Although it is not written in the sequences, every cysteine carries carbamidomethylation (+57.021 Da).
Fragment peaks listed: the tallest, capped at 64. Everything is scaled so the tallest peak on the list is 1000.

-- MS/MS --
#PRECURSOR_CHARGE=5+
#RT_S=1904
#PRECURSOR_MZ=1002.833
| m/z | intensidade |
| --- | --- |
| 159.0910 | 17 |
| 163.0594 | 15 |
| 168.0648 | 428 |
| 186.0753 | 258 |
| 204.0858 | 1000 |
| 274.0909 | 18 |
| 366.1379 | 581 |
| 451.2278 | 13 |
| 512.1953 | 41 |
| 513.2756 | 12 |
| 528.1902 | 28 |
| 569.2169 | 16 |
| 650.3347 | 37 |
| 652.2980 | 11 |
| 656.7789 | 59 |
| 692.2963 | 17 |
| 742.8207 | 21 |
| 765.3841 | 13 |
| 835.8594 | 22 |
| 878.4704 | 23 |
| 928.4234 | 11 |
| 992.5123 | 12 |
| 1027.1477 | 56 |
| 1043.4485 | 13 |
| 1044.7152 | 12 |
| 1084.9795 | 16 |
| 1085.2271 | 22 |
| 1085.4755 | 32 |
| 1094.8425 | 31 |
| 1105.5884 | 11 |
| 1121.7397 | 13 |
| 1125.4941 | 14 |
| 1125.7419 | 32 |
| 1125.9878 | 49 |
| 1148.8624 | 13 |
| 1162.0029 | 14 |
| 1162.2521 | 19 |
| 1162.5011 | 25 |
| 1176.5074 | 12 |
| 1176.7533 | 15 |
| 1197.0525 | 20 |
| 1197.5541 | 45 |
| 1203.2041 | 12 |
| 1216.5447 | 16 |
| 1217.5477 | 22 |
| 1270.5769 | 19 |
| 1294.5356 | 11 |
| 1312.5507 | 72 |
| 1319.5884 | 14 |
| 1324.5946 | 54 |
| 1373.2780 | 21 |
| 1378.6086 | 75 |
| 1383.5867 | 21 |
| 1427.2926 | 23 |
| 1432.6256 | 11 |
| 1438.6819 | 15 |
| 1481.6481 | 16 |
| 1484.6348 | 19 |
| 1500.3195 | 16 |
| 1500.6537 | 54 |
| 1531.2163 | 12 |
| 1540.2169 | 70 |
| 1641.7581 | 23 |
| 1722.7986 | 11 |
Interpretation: AEIHGGSLIN[Glycan:HexNAc5Hex6Fuc1]LTWTAPGDDYDHGTAHK
Confidence in the match: 0.90
PTMs: an N-glycan of composition HexNAc5Hex6Fuc1 on N10
Formula: C208H321N41O101
Calculated monoisotopic mass: 5009.1243 Da
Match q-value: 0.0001
Residues the ladder does not order: A1-H4, G5-S7, P16-D18, Y20-D21, G23-K27
Marked peaks: immonium W at 159.0910 | ox HexNAc-2H2O at 168.0648 | ox HexNAc-H2O at 186.0753 | ox HexNAc at 204.0858 | ox HexHexNAc at 366.1379 | b4 at 451.2278 | ox HexHexNAcFuc at 512.1953 | y5 at 513.2756 | ox Hex2HexNAc at 528.1902 | y6 at 650.3347 | b7 at 652.2980 | y12(2+) at 656.7789 | y13(2+) at 692.2963 | y14(2+) at 742.8207 | b8 at 765.3841 | y15(2+) at 835.8594 | b9 at 878.4704 | y8 at 928.4234 | b10 at 992.5123 | Y1(3+) at 1027.1477 | y9 at 1043.4485 | Y2(3+) at 1094.8425 | b11 at 1105.5884 | Y3(3+) at 1148.8624 | y12-H2O at 1294.5356 | y12 at 1312.5507 | y13 at 1383.5867 | Y0(2+) at 1438.6819 | y14 at 1484.6348 | Y1(2+) at 1540.2169 | Y2(2+) at 1641.7581

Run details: Proteins were cut into peptides with trypsin. Dissociation method: HCD.